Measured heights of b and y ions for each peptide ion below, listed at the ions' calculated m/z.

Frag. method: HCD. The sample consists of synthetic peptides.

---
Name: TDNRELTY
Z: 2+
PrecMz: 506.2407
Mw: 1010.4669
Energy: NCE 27
peaks:
  - [182.0812, 1000, "y1"]
  - [217.0819, 110, "b2"]
  - [283.1288, 400, "y2"]
  - [308.6379, 30, "b5++"]
  - [365.1799, 60, "b6++"]
  - [415.7038, 140, "b7++"]
  - [487.2259, 50, "b4"]
  - [616.2686, 190, "b5"]
  - [681.3566, 20, "y5"]
  - [729.3526, 680, "b6"]
  - [795.3995, 270, "y6"]
  - [830.4003, 660, "b7"]
  - [910.4265, 90, "y7"]

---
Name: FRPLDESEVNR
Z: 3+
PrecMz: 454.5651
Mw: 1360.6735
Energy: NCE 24
peaks:
  - [175.1190, 110, "y1"]
  - [194.6188, 50, "y3++"]
  - [289.1619, 400, "y2"]
  - [302.6561, 130, "y5++"]
  - [304.1768, 270, "b2"]
  - [315.1739, 180, "b5++"]
  - [379.6952, 230, "b6++"]
  - [388.2303, 1000, "y3"]
  - [401.2296, 10, "b3"]
  - [423.2112, 130, "b7++"]
  - [487.7325, 50, "b8++"]
  - [514.3137, 180, "b4"]
  - [517.2729, 670, "y4"]
  - [529.7593, 40, "y9++"]
  - [537.2667, 10, "b9++"]
  - [604.3049, 650, "y5"]
  - [607.8098, 20, "y10++"]
  - [629.3406, 610, "b5"]
  - [733.3475, 90, "y6"]
  - [758.3832, 480, "b6"]
  - [845.4152, 160, "b7"]
  - [848.3745, 20, "y7"]
  - [974.4578, 100, "b8"]

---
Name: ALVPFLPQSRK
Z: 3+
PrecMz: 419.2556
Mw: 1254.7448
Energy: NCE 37
peaks:
  - [147.1128, 10, "y1"]
  - [185.1284, 470, "b2"]
  - [284.1969, 10, "b3"]
  - [303.2139, 20, "y2"]
  - [308.1823, 180, "y5++"]
  - [364.7243, 30, "y6++"]
  - [390.2459, 40, "y3"]
  - [486.7849, 40, "y8++"]
  - [518.3045, 80, "y4"]
  - [615.3573, 1000, "y5"]
  - [728.4413, 300, "y6"]
  - [875.5098, 210, "y7"]
  - [972.5625, 30, "y8"]

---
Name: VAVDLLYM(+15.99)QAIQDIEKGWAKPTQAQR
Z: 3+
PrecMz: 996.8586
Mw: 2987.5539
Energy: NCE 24
peaks:
  - [171.1128, 500, "b2"]
  - [385.2082, 500, "b4"]
  - [498.2922, 500, "b5"]
  - [611.3763, 500, "b6"]
  - [700.3737, 750, "y6"]
  - [878.4604, 250, "y15++"]
  - [935.0025, 250, "y16++"]
  - [970.5211, 500, "y17++"]
  - [1034.5503, 500, "y18++"]
  - [1108.0680, 500, "y19++"]
  - [1189.5997, 1000, "y20++"]
  - [1246.1417, 500, "y21++"]

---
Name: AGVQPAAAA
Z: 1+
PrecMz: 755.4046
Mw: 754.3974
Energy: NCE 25
peaks:
  - [228.1343, 70, "b3"]
  - [232.1292, 20, "y3"]
  - [356.1928, 110, "b4"]
  - [400.2191, 1000, "y5"]
  - [453.2456, 40, "b5"]
  - [524.2827, 110, "b6"]
  - [528.2776, 80, "y6"]
  - [595.3198, 360, "b7"]
  - [666.3569, 340, "b8"]

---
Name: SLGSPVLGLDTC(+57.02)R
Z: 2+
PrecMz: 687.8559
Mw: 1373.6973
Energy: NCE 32
peaks:
  - [175.1190, 80, "y1"]
  - [201.1234, 610, "b2"]
  - [258.1448, 190, "b3"]
  - [345.1768, 70, "b4"]
  - [436.1973, 180, "y3"]
  - [515.7711, 260, "y9++"]
  - [551.2242, 130, "y4"]
  - [664.3083, 80, "y5"]
  - [721.3298, 700, "y6"]
  - [834.4138, 670, "y7"]
  - [933.4822, 170, "y8"]
  - [1030.5350, 1000, "y9"]
  - [1117.5670, 60, "y10"]
  - [1174.5885, 420, "y11"]

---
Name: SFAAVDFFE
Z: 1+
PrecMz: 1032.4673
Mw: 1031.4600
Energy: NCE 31
peaks:
  - [235.1077, 440, "b2"]
  - [295.1288, 220, "y2"]
  - [306.1448, 1000, "b3"]
  - [377.1819, 740, "b4"]
  - [442.1973, 40, "y3"]
  - [476.2504, 190, "b5"]
  - [591.2773, 110, "b6"]
  - [738.3457, 40, "b7"]

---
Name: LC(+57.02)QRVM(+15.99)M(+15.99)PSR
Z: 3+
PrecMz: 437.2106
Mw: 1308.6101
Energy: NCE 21
peaks:
  - [274.1220, 188, "b2"]
  - [279.6445, 21, "b4++"]
  - [359.2037, 42, "y3"]
  - [402.6964, 21, "b6++"]
  - [454.7257, 62, "y7++"]
  - [476.2141, 21, "b7++"]
  - [518.7549, 1000, "y8++"]
  - [598.7703, 812, "y9++"]

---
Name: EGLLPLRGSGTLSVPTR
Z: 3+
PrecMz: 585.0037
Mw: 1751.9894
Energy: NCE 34
peaks:
  - [175.1190, 50, "y1"]
  - [187.0713, 90, "b2"]
  - [187.1133, 20, "y3++"]
  - [300.1554, 100, "b3"]
  - [373.2194, 170, "y3"]
  - [472.2878, 40, "y4"]
  - [559.3198, 160, "y5"]
  - [565.8174, 20, "y11++"]
  - [622.3595, 30, "y12++"]
  - [641.3617, 10, "b13++"]
  - [670.8859, 1000, "y13++"]
  - [672.4039, 50, "y6"]
  - [727.4279, 190, "y14++"]
  - [773.4516, 10, "y7"]
  - [783.9699, 40, "y15++"]
  - [812.4807, 30, "y16++"]
  - [974.5266, 20, "y10"]

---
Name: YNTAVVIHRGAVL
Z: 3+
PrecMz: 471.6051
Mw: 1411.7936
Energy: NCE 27
peaks:
  - [132.1019, 340, "y1"]
  - [231.1703, 70, "y2"]
  - [278.1135, 430, "b2"]
  - [326.6981, 70, "y6++"]
  - [379.1612, 60, "b3"]
  - [383.2401, 120, "y7++"]
  - [432.7743, 220, "y8++"]
  - [482.3085, 410, "y9++"]
  - [515.3300, 150, "y5"]
  - [517.8271, 340, "y10++"]
  - [549.2667, 40, "b5"]
  - [568.3510, 1000, "y11++"]
  - [591.8226, 50, "b11++"]
  - [625.3724, 730, "y12++"]
  - [641.3568, 70, "b12++"]
  - [652.3889, 510, "y6"]
  - [765.4730, 450, "y7"]
  - [864.5414, 450, "y8"]
  - [963.6098, 160, "y9"]
  - [1034.6470, 50, "y10"]

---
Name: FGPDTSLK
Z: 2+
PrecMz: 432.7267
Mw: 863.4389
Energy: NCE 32
peaks:
  - [147.1128, 180, "y1"]
  - [205.0972, 250, "b2"]
  - [260.1969, 100, "y2"]
  - [330.6818, 1000, "y6++"]
  - [347.2289, 140, "y3"]
  - [359.1925, 80, "y7++"]
  - [448.2766, 390, "y4"]
  - [518.2245, 10, "b5"]
  - [563.3035, 460, "y5"]
  - [660.3563, 570, "y6"]
  - [717.3777, 940, "y7"]